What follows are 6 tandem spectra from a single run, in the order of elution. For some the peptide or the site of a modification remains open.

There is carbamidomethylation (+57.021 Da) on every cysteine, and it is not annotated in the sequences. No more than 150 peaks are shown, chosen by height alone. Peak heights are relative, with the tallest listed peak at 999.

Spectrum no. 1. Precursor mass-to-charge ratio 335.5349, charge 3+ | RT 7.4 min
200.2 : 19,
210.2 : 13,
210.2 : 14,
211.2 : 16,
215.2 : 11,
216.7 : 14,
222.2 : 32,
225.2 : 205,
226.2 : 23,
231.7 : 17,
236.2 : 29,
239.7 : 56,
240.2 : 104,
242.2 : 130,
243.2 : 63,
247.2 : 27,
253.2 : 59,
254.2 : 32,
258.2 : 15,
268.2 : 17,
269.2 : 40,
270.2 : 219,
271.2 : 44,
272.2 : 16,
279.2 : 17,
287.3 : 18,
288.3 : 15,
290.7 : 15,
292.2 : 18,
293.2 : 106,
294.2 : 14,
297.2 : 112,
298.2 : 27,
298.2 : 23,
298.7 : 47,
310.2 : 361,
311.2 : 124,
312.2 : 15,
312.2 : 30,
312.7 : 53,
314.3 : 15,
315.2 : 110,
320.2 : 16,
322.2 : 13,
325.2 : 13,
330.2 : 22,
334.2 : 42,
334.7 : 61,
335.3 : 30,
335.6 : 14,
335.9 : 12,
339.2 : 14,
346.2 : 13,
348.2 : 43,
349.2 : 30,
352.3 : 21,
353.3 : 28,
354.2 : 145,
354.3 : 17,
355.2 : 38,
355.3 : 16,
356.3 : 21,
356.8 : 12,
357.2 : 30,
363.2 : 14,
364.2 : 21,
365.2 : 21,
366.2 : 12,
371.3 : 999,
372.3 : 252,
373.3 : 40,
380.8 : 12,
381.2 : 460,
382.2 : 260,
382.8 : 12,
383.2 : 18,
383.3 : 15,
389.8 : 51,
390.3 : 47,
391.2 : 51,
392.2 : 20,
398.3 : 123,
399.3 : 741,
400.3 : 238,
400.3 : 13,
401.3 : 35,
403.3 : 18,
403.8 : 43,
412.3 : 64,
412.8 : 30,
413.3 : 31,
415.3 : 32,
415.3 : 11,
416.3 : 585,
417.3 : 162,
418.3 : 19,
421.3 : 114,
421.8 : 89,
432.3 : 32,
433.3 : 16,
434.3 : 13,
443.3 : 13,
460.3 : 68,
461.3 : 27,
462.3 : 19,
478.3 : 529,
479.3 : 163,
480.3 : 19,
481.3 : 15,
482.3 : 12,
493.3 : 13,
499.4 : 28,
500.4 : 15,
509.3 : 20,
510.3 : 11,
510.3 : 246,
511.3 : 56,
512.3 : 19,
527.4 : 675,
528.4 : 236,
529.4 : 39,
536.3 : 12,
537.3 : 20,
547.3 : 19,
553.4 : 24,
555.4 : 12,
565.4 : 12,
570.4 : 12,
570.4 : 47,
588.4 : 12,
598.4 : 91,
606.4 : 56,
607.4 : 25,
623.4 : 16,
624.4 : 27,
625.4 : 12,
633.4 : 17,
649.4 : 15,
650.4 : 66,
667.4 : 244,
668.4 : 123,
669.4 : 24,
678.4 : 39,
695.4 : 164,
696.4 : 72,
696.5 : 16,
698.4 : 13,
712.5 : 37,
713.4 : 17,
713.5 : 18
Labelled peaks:
* 310.2 = y2 +KY
* 381.2 = y3 +A
* 478.3 = y4 +P
* 270.2 = b2 +RL
* 399.3 = b3 +E
* 527.4 = b4 +K
* 624.4 = b5 +P
* 695.4 = b6 +A
* 293.2 = y2-NH3
* 242.2 = a2
* 371.3 = a3
* 400.3 = b3 13C
* 479.3 = y4 13C
* 528.4 = b4 13C
* 625.4 = b5 13C
* 696.4 = b6 13C
Peptide: RLEKPAKY, probability 99%
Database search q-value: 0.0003

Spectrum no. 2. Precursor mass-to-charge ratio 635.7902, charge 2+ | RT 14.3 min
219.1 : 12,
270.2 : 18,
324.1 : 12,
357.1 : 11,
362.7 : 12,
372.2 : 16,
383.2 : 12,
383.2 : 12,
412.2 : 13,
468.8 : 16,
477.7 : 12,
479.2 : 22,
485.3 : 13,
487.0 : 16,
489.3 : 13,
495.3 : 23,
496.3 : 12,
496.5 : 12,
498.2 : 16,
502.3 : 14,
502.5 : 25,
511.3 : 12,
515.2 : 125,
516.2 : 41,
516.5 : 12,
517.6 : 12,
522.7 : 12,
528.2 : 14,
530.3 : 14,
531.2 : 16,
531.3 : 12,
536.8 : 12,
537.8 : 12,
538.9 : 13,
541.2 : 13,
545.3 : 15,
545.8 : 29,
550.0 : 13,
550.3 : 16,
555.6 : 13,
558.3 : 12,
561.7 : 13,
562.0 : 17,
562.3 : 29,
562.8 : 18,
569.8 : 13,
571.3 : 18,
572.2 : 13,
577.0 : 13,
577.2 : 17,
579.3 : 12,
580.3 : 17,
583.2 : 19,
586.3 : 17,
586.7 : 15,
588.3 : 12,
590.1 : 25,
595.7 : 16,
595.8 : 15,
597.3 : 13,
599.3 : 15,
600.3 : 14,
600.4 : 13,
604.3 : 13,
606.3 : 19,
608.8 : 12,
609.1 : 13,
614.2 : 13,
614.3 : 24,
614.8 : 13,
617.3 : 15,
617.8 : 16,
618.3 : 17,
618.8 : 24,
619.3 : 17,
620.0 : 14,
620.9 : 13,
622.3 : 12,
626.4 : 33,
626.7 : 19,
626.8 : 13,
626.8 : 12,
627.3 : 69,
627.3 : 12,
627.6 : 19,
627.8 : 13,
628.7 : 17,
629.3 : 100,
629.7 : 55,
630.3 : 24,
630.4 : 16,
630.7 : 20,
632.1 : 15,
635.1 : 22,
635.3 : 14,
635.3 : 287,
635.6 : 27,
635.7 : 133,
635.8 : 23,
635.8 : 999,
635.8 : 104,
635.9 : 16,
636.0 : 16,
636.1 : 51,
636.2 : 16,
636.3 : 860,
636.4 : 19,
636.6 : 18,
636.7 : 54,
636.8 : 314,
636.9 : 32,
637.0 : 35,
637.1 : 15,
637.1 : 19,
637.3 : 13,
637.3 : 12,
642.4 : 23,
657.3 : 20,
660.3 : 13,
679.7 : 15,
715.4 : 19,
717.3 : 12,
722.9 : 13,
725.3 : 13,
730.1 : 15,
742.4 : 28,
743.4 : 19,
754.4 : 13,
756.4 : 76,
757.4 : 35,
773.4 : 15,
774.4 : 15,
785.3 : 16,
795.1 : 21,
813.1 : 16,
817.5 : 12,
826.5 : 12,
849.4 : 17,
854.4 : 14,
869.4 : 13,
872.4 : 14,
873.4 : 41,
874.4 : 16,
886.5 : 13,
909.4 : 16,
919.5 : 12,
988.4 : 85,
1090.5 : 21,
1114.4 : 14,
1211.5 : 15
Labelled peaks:
* 657.3 = y5
* 872.4 = y7 +QS
* 270.2 = b2 +LR
* 614.3 = b5 +EQS
* 742.4 = b6 +Q
* 873.4 = b7 +M
* 988.4 = b8 +D
* 626.8 = precursor-H2O 2+
* 874.4 = b7 13C
Peptide: LREQSQMDTY, probability 90%
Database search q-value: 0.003

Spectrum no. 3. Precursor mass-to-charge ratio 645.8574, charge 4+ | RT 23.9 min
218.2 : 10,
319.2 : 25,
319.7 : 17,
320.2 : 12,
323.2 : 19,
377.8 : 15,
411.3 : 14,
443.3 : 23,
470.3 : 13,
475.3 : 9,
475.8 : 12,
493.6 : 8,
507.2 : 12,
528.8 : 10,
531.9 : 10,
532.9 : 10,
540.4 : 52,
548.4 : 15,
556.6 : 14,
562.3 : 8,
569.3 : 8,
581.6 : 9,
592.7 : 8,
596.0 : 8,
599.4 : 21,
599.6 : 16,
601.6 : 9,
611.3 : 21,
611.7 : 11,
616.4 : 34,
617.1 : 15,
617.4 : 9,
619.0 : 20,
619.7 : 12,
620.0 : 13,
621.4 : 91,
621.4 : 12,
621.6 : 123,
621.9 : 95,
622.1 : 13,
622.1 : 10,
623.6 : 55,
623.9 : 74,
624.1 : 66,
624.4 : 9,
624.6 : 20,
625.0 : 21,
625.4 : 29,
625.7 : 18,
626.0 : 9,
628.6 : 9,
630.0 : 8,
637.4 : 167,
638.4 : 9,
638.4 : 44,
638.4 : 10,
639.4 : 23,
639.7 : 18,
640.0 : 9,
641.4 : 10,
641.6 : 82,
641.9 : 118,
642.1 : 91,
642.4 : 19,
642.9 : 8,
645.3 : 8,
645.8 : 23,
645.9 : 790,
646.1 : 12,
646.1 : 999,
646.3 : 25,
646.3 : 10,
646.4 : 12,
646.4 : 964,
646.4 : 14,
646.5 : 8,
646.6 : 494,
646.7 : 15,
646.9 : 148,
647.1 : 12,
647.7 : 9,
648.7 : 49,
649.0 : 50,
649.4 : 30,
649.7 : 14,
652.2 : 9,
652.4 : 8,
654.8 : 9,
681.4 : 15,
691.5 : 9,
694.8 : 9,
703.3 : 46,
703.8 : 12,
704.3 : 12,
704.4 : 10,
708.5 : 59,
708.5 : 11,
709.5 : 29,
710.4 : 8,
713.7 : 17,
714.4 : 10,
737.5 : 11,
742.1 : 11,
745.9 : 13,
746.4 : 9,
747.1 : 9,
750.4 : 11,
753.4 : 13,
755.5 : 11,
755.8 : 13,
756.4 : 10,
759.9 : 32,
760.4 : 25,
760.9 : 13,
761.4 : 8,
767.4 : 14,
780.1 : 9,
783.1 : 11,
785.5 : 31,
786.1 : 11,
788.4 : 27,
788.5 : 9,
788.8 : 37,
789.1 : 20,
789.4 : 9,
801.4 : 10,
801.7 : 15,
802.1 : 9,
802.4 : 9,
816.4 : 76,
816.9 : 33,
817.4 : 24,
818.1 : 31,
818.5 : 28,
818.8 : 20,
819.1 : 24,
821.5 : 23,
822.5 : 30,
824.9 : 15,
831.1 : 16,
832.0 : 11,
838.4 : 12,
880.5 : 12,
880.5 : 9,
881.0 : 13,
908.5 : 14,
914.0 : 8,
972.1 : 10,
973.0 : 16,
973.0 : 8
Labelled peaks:
* 218.2 = y2 +KA
* 443.3 = y4 +PK
* 540.4 = y5 +P
* 637.4 = y6 +P
* 708.5 = y7 +A
* 821.5 = y8 +L
* 470.3 = b4
* 377.8 = b6 2+ +RQ
* 703.3 = b11 2+
* 759.9 = b12 2+ +I
* 816.4 = b13 2+ +I
* 767.4 = b13-H3PO4 2+
* 621.6 = precursor-H3PO4 4+
* 641.6 = precursor-H2O 4+
* 638.4 = y6 13C
Peptide: KDIIRQPS[+79.9663]EEEIIKLAPPPKKA, probability 85%

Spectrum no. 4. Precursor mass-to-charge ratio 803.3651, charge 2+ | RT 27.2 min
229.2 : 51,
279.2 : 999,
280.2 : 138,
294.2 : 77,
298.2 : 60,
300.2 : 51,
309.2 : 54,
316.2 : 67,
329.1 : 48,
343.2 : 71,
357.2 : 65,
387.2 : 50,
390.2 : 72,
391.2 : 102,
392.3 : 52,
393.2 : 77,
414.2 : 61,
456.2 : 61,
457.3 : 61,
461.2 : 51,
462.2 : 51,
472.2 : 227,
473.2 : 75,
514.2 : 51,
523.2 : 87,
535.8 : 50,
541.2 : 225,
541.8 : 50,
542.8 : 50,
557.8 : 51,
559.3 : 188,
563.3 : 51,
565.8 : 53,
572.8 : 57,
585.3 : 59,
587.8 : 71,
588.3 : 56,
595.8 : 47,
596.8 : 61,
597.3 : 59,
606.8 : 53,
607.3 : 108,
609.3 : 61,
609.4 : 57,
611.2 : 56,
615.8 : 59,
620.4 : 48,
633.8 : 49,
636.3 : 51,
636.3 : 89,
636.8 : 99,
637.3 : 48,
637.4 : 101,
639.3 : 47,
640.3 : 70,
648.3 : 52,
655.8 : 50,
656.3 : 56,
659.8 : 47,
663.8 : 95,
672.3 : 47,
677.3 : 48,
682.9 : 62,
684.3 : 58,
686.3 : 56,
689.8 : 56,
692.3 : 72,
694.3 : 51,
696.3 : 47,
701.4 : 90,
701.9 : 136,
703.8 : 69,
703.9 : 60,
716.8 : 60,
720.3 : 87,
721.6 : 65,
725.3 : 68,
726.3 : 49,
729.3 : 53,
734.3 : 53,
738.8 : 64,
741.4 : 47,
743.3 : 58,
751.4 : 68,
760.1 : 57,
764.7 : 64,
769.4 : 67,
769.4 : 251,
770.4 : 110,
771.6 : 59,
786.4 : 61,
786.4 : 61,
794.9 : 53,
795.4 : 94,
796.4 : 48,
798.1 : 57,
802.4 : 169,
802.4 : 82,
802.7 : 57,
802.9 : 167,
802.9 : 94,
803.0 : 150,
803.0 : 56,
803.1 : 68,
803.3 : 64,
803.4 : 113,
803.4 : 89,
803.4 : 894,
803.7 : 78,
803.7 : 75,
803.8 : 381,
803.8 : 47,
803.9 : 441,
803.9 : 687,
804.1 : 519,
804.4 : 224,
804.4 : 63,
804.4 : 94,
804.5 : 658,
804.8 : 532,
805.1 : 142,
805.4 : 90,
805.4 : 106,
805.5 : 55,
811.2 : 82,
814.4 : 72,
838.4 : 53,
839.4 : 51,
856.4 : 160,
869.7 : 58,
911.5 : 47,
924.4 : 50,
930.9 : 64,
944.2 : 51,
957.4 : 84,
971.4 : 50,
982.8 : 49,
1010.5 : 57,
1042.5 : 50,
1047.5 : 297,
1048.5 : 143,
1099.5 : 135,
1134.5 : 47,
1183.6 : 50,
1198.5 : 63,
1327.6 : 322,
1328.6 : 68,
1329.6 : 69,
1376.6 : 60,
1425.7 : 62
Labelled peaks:
* 279.2 = y2 +PY
* 1047.5 = y9
* 1134.5 = y10 +S
* 472.2 = b5
* 559.3 = b6 +S
* 656.3 = b7 +P
* 743.3 = b8 +S
* 856.4 = b9 +I
* 971.4 = b10 +D
* 1099.5 = b11 +Q
* 1198.5 = b12 +V
* 1327.6 = b13 +E
* 390.2 = y3-H2O
* 391.2 = y3-NH3
* 541.2 = b6-H2O
* 725.3 = b8-H2O
* 838.4 = b9-H2O
* 357.2 = a4
* 473.2 = b5 13C
* 1048.5 = y9 13C
* 1328.6 = b13 13C
Peptide: ADTPSSPSIDQVEPY, probability 99%
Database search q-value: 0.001

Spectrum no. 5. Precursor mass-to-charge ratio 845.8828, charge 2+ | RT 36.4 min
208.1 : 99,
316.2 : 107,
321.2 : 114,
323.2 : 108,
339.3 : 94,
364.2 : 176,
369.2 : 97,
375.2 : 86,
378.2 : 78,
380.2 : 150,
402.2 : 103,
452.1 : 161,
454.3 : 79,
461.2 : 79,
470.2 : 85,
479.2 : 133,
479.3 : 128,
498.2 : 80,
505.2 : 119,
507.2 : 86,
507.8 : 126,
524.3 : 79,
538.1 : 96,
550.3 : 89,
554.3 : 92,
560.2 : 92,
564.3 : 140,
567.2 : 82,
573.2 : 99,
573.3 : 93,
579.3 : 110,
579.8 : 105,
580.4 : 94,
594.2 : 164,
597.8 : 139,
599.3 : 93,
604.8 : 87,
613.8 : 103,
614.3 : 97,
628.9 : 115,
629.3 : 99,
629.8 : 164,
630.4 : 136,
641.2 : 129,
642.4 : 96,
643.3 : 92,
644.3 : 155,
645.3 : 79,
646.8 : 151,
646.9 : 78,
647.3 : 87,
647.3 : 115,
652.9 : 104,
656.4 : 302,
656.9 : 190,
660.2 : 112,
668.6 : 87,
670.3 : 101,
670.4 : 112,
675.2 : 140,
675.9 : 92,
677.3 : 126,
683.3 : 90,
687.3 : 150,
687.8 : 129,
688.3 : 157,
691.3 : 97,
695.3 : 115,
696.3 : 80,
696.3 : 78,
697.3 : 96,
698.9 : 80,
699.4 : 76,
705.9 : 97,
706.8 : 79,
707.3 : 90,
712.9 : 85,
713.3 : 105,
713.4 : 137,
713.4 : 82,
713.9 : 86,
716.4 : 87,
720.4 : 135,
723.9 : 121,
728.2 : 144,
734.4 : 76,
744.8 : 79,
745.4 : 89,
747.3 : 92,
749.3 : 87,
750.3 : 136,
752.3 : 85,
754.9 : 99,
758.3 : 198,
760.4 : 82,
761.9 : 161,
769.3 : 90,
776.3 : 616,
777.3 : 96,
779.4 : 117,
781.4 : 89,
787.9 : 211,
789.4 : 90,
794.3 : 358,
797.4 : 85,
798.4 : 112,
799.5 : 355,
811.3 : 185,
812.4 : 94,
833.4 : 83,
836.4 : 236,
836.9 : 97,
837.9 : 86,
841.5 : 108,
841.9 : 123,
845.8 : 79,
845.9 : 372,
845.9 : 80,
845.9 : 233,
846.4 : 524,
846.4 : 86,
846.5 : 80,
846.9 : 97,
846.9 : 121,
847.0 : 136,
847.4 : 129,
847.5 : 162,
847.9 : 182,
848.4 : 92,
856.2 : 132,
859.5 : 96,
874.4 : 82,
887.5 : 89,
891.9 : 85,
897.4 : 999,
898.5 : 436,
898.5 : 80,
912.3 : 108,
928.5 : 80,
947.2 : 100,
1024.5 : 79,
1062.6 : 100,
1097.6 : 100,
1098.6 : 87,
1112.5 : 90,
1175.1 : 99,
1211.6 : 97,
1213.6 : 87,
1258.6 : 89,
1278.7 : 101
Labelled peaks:
* 687.3 = y5
* 897.4 = y7 +PL
* 1097.6 = y9 +TV
* 364.2 = b3 +SFE
* 479.2 = b4 +D
* 594.2 = b5 +D
* 695.3 = b6 +T
* 794.3 = b7 +V
* 799.5 = y7-H3PO4
* 461.2 = b4-H2O
* 677.3 = b6-H2O
* 776.3 = b7-H2O
* 836.9 = precursor-H2O 2+
* 777.3 = b7-H2O 13C
* 898.5 = y7 13C
* 1098.6 = y9 13C
Peptide: SFEDDTVPLS[+79.9663]PLKY, probability 80%

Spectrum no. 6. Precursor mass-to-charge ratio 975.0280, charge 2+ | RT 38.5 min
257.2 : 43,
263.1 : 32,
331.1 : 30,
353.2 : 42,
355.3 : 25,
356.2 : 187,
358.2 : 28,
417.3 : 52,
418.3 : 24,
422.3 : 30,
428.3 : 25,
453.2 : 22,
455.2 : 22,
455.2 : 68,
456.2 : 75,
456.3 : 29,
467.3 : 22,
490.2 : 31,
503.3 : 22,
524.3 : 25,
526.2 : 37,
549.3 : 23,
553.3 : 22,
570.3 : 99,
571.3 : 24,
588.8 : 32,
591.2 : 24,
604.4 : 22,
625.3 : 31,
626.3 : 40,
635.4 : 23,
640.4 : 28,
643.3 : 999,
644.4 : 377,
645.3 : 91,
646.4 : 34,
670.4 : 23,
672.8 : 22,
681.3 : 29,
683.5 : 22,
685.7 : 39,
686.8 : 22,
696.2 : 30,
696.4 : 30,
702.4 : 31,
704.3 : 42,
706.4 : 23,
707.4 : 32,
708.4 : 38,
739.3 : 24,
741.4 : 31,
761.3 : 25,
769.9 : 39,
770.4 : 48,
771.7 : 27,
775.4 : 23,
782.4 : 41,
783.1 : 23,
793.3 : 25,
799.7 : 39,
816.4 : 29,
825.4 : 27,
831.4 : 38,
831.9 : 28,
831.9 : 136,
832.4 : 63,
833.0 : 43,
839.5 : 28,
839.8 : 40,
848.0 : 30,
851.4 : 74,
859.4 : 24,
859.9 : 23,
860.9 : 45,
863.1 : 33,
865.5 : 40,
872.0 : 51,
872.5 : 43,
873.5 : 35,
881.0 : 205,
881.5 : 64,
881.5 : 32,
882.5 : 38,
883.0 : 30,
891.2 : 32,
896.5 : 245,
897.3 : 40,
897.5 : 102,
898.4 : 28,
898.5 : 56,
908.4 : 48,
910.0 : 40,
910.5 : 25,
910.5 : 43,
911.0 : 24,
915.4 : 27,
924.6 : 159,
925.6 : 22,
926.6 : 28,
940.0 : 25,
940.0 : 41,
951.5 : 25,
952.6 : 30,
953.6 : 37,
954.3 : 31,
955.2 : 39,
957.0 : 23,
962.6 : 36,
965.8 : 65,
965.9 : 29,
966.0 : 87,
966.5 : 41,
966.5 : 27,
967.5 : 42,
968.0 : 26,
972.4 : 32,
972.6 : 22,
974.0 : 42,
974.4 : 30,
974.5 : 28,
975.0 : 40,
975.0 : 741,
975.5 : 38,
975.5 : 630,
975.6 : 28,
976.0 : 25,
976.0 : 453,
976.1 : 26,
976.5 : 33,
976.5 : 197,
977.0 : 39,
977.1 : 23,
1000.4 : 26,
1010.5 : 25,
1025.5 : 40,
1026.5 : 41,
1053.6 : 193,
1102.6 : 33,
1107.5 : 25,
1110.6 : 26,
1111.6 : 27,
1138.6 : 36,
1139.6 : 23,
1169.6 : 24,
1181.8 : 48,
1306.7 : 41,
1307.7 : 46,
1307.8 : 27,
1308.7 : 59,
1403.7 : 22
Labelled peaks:
* 417.3 = y4
* 643.3 = y6 +PE
* 839.5 = y8 +PV
* 896.5 = y9 +G
* 1025.5 = y10 +E
* 1138.6 = y11 +L
* 257.2 = b3 +AGQ
* 356.2 = b4 +V
* 570.3 = b6 +DV
* 924.6 = b9 +KLL
* 1053.6 = b10 +E
* 1110.6 = b11 +G
* 1306.7 = b13 +PV
* 1403.7 = b14 +P
* 881.0 = b17 2+ +EEV
* 625.3 = y6-H2O
* 453.2 = b5-H2O
* 553.3 = b6-NH3
* 670.4 = a7
* 966.0 = precursor-H2O 2+
* 571.3 = b6 13C
* 644.4 = y6 13C
* 897.3 = y9 13C
* 925.6 = b9 13C
* 1139.6 = y11 13C
Peptide: AGQVDVKLLEGPVPEEVGL, probability 99%
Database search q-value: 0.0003

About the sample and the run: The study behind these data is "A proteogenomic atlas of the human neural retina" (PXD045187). Material from Homo sapiens was analysed. Retina homogenised, reduced/alkylated, in-solution digestion with trypsin, chymotrypsin or LysC+AspN; Evosep One C18 (30 samples/day), timsTOF Pro 2, positive mode dda-PASEF. Sample details: material: neural retina; clinical group: healthy (no visual impairment). The protein sample was treated with chymotrypsin for digestion. Analysis was carried out on timsTOF Pro 2. MS2 resolution: low (0.5 m/z tolerance).